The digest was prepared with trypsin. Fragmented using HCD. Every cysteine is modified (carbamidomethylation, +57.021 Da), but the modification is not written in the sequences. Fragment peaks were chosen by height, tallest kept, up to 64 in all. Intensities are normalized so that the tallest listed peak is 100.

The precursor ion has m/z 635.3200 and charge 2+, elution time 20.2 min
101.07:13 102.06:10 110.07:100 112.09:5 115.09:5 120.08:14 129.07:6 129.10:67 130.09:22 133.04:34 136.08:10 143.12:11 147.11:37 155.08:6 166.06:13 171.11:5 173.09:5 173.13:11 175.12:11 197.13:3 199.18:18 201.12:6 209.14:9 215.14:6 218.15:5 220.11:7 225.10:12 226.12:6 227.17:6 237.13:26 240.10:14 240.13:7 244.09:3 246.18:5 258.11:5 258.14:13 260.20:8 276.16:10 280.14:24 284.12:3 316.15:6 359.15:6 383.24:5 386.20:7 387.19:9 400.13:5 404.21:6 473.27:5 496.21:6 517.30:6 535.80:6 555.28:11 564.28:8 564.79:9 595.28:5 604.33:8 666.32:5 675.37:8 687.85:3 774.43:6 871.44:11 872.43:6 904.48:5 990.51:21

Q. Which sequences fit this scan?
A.
1. (carb)-VHSEVASLQEK | 90%

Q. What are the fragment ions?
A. 147.11 -> y1+, 276.16 -> y2+, 404.21 -> y3+, 517.30 -> y4+, 604.33 -> y5+, 675.37 -> y6+, 774.43 -> y7+, 990.51 -> y9+, 564.28 -> y10++, 280.14 -> b2+, 496.21 -> b4+, 595.28 -> b5+, 666.32 -> b6+, 129.10 -> y1-H2O+, 130.09 -> y1-NH3+, 258.14 -> y2-H2O+, 386.20 -> y3-H2O+, 387.19 -> y3-NH3+, 555.28 -> y10-H2O++, 115.09 -> a1+, 143.12 -> internal VA-CO, 171.11 -> internal VA, 173.13 -> internal SL-CO, 201.12 -> internal SL, 225.10 -> internal HS, 240.10 -> internal QE-H2O, 258.11 -> internal QE, 316.15 -> internal SEV, 101.07 -> imm Q, 102.06 -> imm E, 110.07 -> imm H

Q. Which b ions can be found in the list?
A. b2, b4, b5 and b6.

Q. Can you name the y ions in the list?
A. y1, y2, y3, y4, y5, y6, y7, y9 and y10.

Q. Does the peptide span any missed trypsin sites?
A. No, none.